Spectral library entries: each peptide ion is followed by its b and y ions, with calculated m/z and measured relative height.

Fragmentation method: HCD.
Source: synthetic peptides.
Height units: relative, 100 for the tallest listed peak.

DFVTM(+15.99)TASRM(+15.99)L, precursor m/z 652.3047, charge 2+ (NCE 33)
132.102 18 y1
263.103 100 b2
279.137 5 y2
362.171 15 b3
421.199 4 y7^2
435.238 5 y3
463.219 12 b4
471.723 7 y8^2
521.257 3 y9^2
522.270 20 y4
593.308 18 y5
694.355 42 y6
841.391 20 y7
942.438 30 y8
1041.507 7 y9

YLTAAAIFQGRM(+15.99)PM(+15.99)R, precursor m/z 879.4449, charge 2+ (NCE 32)
175.119 100 y1
277.155 73 b2
378.202 48 b3
419.207 35 y3
449.239 13 b4
520.277 37 b5
566.242 8 y4
591.314 52 b6
704.398 25 b7
797.913 11 y14^2
979.525 10 b9
1192.647 35 b11

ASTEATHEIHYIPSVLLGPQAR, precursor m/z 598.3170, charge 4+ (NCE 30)
159.076 1 b2
175.119 5 y1
236.137 19 y4^2
246.156 3 y2
264.648 12 y5^2
321.190 9 y6^2
374.215 7 y3
377.732 2 y7^2
471.267 53 y4
528.289 100 y5
539.252 11 b10^2
620.783 33 b11^2
641.373 47 y6
677.325 48 b12^2
725.852 5 b13^2
754.457 7 y7
769.368 24 b14^2
818.902 17 b15^2
827.353 1 b8
875.444 19 b16^2
940.437 3 b9
1077.496 3 b10
1240.559 4 b11
1353.643 19 b12

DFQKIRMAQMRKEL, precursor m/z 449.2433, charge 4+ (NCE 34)
132.102 100 y1
263.103 15 b2
338.694 4 y5^2
388.211 10 y9^3
389.239 6 y3
425.906 9 y10^3
468.604 29 y11^3
511.943 15 b12^3
560.313 16 y13^3
581.813 31 y9^2
638.355 45 y10^2
676.381 20 y5
702.402 40 y11^2
766.432 9 y12^2
804.440 8 y6

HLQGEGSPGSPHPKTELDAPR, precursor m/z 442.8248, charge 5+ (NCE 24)
251.150 9 b2
272.172 4 y2
283.140 3 b5^2
343.209 9 y3
379.209 3 b3
436.230 18 b4
458.236 5 y4
501.263 100 y14^3
513.783 13 y9^2
530.274 8 y15^3
565.273 8 b5
622.294 12 b6
623.303 3 b18^3
630.838 6 y11^2
702.865 14 y13^2
751.392 12 y14^2
801.410 4 y7

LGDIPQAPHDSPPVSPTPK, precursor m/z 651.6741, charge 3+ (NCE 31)
147.113 3 y1
171.113 10 b2
244.166 12 y2
286.140 61 b3
399.224 4 b4
411.740 3 y8^2
442.266 4 y4
529.298 5 y5
581.299 7 y11^2
614.801 2 b12^2
629.825 15 y12^2
665.344 8 y13^2
725.419 3 y7
729.373 4 y14^2
756.378 2 b15^2
777.899 100 y15^2
822.472 10 y8
834.441 10 y16^2
891.955 6 y17^2
909.504 9 y9
920.465 17 y18^2
1024.531 3 y10
1161.590 1 y11
1258.643 12 y12
1329.680 3 y13

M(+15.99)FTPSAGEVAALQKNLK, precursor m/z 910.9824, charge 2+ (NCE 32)
147.113 6 y1
295.111 100 b2
374.240 8 y3
396.159 45 b3
502.335 10 y4
621.364 6 y12^2
630.393 8 y5
664.880 4 y13^2
713.407 48 y14^2
743.477 9 y6
763.930 15 y15^2
814.515 11 y7
885.552 18 y8
984.620 10 y9
1113.663 6 y10
1170.684 19 y11
1241.721 12 y12
1328.753 7 y13
1425.806 69 y14
1526.854 5 y15

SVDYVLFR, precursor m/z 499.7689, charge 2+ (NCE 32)
175.119 9 y1
187.108 26 b2
267.674 1 y4^2
302.135 17 b3
322.187 7 y2
349.205 1 y5^2
435.271 17 y3
465.198 2 b4
534.340 21 y4
564.266 1 b5
697.403 31 y5
812.430 100 y6
911.499 1 y7

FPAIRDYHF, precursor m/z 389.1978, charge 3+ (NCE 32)
166.086 63 y1
245.128 4 b2
303.145 72 y2
425.714 14 y6^2
461.233 100 y7^2
466.208 28 y3
500.754 5 b8^2
509.759 72 y8^2
581.235 7 y4
700.378 11 b6
737.337 16 y5
850.421 28 y6
921.458 60 y7

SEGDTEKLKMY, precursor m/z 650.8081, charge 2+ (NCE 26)
182.081 100 y1
217.082 23 b2
274.103 6 b3
313.122 23 y2
389.130 5 b4
456.747 9 y7^2
542.771 28 y9^2
560.271 45 b10^2
607.292 9 y10^2
682.396 6 y5
860.400 14 b8
988.495 22 b9
1084.534 24 y9

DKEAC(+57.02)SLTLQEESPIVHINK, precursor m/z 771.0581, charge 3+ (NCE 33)
147.113 14 y1
244.129 24 b2
256.153 3 y4^2
261.156 44 y2
362.229 4 y6^2
373.172 22 b3
374.240 29 y3
410.756 36 y7^2
444.209 35 b4
453.205 19 b8^2
454.272 16 y8^2
511.299 100 y4
573.777 5 b10^2
604.240 20 b5
610.367 51 y5
691.272 18 b6
723.451 14 y6
804.356 35 b7
820.504 91 y7
905.403 48 b8
907.536 59 y8
970.001 4 y17^2
1018.487 28 b9
1036.579 29 y9
1146.546 10 b10
1165.621 41 y10
1293.680 14 y11
1404.631 4 b12
1491.663 4 b13
1507.812 5 y13

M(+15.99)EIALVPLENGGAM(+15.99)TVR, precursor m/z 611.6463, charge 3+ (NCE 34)
175.119 46 y1
274.187 8 y2
277.085 50 b2
375.235 6 y3
390.169 65 b3
461.206 70 b4
522.270 16 y4
574.291 64 b5
580.790 20 y11^2
593.308 10 y5
650.329 23 y6
673.359 100 b6
707.350 35 y7
770.412 7 b7
821.393 40 y8
950.436 26 y9
1063.520 10 y10
1160.573 11 y11

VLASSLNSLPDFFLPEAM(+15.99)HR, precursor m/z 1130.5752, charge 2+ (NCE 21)
175.119 9 y1
685.388 6 b7
688.327 5 y11^2
756.346 59 y6
772.420 10 b8
869.430 24 y7
885.504 33 b9
945.464 6 y16^2
988.980 10 y17^2
1016.498 9 y8
1024.499 7 y18^2
1097.584 11 b11
1163.567 22 y9
1375.646 100 y11
1391.721 7 b13
1488.730 13 y12
1504.805 14 b14
1575.762 8 y13

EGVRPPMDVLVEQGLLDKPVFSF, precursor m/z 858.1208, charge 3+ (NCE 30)
166.086 63 y1
187.071 2 b2
253.118 100 y2
384.197 3 b7^2
400.187 19 y3
441.711 12 b8^2
442.241 23 b4
491.245 45 b9^2
547.787 50 b10^2
596.308 40 y5
597.321 41 b11^2
661.842 15 b12^2
690.364 3 y12^2
724.403 24 y6
725.872 5 b13^2
754.382 65 b14^2
767.387 6 b7
810.924 14 b15^2
839.430 44 y7
867.466 6 b16^2
882.414 52 b8
924.980 5 b17^2
952.514 40 y8
981.482 82 b9
989.027 6 b18^2
1037.554 5 b19^2
1065.598 14 y9
1087.088 17 b20^2
1094.566 82 b10
1122.619 35 y10
1160.622 7 b21^2
1193.635 53 b11
1193.646 53 y21^2
1250.678 11 y11
1322.677 28 b12
1379.721 10 y12
1450.736 9 b13
1507.757 4 b14
1620.841 6 b15
1848.952 4 b17